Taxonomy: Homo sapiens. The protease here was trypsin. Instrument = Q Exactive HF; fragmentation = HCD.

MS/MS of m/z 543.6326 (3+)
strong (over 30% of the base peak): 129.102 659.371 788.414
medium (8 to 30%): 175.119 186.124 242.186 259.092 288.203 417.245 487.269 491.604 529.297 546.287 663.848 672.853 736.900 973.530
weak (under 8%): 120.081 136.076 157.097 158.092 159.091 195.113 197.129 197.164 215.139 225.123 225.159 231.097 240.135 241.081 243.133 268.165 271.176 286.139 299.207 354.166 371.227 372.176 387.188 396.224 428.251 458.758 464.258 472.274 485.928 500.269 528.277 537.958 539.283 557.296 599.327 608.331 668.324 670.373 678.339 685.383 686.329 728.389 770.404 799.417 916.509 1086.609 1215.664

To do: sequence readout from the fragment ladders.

The precursor's neutral mass is 1627.876 Da, given m/z 543.6326 and charge 3+.

Beginning at water plus a proton (19.018), read the y ions from the C-terminus:
y1 175.119: +156.101 = R
y2 288.203: +113.084 = L/I
y3 417.245: +129.042 = E
y4 546.287: +129.042 = E
y5 659.371: +113.084 = L/I
y6 788.414: +129.043 = E
y7 916.509: +128.095 = K
y8 973.530: +57.021 = G
y9 1086.609: +113.079 = L/I
y10 1215.664: +129.055 = E
Last y -> MH+ (whole peptide): 413.22 = a stretch of undetermined residues

The steps fix <413.22>ELGKELEELR, where a mass stands for residues that they leave open. L is written for L/I.

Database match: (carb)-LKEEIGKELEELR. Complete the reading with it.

(carb)-LKE weighs 413.227, for the gap of 413.22.
Whole peptide: calculated 1627.878 Da, measured 1627.876.

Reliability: 85%
Peak labels: 129.102 a_1; 157.097 b_1; 158.092 y_1-NH3; 175.119 y_1; 186.124 internal-GK; 215.139 internal-EI-CO; 225.123 internal-EI-H2O; 231.097 internal-EE-CO; 241.081 internal-EE-H2O; 243.133 internal-EI; 259.092 internal-EE; 268.165 b_2-NH3; 271.176 y_2-NH3; 288.203 y_2; 299.207 internal-IGK; 354.166 internal-EEI-H2O; 371.227 internal-KEL; 372.176 internal-EEI; 387.188 internal-KEE; 396.224 b_3-H2O; 417.245 y_3; 428.251 internal-EIGK; 458.758 y_7 2+; 487.269 y_8 2+; 491.604 y_12 3+; 500.269 internal-KEEI; 528.277 y_4-H2O; 537.958 precursor-NH3 3+; 546.287 y_4; 599.327 y_10-H2O 2+; 608.331 y_10 2+; 659.371 y_5; 663.848 y_11-H2O 2+; 672.853 y_11 2+; 728.389 y_12-NH3 2+; 736.900 y_12 2+; 770.404 y_6-H2O; 788.414 y_6; 916.509 y_7; 973.530 y_8; 1086.609 y_9; 1215.664 y_10